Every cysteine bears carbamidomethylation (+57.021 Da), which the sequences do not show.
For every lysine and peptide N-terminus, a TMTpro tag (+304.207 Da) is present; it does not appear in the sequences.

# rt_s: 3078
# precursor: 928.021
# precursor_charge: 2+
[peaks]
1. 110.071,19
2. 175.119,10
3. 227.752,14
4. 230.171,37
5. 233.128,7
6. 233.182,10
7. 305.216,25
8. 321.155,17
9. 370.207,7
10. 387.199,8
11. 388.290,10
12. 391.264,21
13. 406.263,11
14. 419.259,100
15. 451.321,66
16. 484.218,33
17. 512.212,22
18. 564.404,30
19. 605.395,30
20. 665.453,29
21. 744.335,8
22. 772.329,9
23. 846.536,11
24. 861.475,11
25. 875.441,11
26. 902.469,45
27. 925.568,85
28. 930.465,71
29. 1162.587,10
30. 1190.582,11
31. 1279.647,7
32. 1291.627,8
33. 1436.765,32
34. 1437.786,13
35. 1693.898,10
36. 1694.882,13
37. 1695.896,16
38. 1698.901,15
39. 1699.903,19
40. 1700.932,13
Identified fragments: y1 451.32 | y2 564.40 | y3 665.45 | y5 925.57 | y10 1436.77 | b1 419.26 | b6 930.47 | b8 1190.58 | b9 1291.63 | a1 391.26 | a6 902.47 | a8 1162.59 | PN[Ammonia-loss]GPY internal 512.21 | intact tag 305.22
Match: NPN[Ammonia-loss]GPYPYTLK
Confidence: very low

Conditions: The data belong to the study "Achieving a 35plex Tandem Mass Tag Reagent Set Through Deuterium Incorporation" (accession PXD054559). The material is from Homo sapiens. The sample: material: cells. Proteolysis: trypsin. The spectra were recorded with HCD fragmentation.